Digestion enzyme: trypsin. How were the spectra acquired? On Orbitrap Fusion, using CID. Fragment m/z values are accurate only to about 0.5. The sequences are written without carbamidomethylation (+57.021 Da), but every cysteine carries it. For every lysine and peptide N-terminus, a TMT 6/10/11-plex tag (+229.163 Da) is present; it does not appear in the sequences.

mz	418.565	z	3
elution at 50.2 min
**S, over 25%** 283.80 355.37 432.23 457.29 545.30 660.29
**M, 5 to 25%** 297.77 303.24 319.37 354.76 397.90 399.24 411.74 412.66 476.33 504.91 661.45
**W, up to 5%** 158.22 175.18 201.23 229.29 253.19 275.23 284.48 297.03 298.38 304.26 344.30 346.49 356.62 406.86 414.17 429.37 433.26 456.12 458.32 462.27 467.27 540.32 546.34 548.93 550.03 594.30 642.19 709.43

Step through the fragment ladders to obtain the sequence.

The precursor ion (m/z 418.565, charge 3+) has a neutral mass of 1252.673 Da.

y ladder, starting at 19.018 for water plus a proton, read from the C-terminus:
y1 175.18: +156.16 = R
y 303.24: +128.06 = a gap that may be Q, or A + G (this step gives no order)
y 432.23: +128.99 = E
y 545.30: +113.07 = L/I
y 660.29: +114.99 = D
Beyond the last y ion, up to the whole peptide (MH+): 593.39 = a gap of unknown composition

Reading the b ions from the N-terminus, with a proton (1.007) as the start:
b1 344.30: +343.29 = N with the terminal +229.16
b2 457.29: +112.99 = L/I
b3 594.30: +137.01 = H
b4 709.43: +115.13 = D

What the steps support is NLHDLE(128.06 Da)R; they leave the rest open. L stands for leucine or isoleucine, which have the same mass.

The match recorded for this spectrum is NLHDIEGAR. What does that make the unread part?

128.06: GA, 128.059 by calculation
Whole peptide: calculated 1252.673 Da, measured 1252.673.

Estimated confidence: 99%
Fragment annotation:
mz,ion
355.37,b4^2
660.29,y6
457.29,b2
545.30,y5
432.23,y4
297.77,b3^2
412.66,precursor-18^3
303.24,y3
476.33,b6^2
411.74,b5^2
661.45,y6 13C
399.24,y7^2
504.91,b7^2
458.32,b2 13C
344.30,b1
429.37,a2
546.34,y5 13C
433.26,y4 13C
709.43,b4
594.30,b3
175.18,y1
540.32,b8^2